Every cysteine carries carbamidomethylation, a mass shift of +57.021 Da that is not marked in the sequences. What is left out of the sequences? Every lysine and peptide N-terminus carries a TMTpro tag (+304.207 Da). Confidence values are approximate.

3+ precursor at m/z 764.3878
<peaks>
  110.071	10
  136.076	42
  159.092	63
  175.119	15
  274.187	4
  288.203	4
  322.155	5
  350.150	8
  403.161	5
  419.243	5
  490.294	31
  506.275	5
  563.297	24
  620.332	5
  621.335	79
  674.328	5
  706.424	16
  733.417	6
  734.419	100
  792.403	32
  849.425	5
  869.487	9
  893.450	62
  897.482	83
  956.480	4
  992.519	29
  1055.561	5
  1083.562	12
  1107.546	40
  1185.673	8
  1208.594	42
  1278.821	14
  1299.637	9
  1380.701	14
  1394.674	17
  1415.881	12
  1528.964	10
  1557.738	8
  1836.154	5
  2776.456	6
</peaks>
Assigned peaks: 175.119 y1 +R, 288.203 y2 +I, 419.243 y3 +M, 506.275 y4 +S, 563.297 y5 +G, 792.403 y7 +TQ, 893.450 y8 +T, 992.519 y9 +V, 1107.546 y10 +D, 1208.594 y11 +T, 1394.674 y12 +W, 1557.738 y13 +Y, 490.294 b2 +GQ, 621.335 b3 +M, 734.419 b4 +I, 897.482 b5 +Y, 1083.562 b6 +W, 1299.637 b8 +TD, 674.328 y6-NH3, 1380.701 b9-H2O, 706.424 a4, 869.487 a5, 1055.561 a6, 322.155 internal YW-CO, 350.150 internal YW, 403.161 internal WTD, 136.076 Y immonium, 159.092 W immonium
Leading candidate: GQMIYWTDVTTQGSMIR
Estimated confidence: firm, 99%
Other possibilities: none found
Elemental formula: C94[13C]7H160N24[15N]2O30S2 | Theoretical neutral mass: 2290.1411 Da | Error: +0.2 ppm | Share of listed intensity explained: 90% | Bond coverage: 14 of 16 | Protein match: Prolow-density lipoprotein receptor-related protein 1 (Lrp1, G3V928) | Residues: 3069-3085 | Taxon: Rattus norvegicus | Neutral mass: 2290.142 Da | Order taken from the database: G1-Q2, T11-Q12

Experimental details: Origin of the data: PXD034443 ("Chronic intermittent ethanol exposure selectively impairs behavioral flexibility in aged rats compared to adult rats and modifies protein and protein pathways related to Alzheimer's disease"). This one is from Rattus norvegicus. The proteins were cleaved with trypsin. Acquired on Q Exactive HF.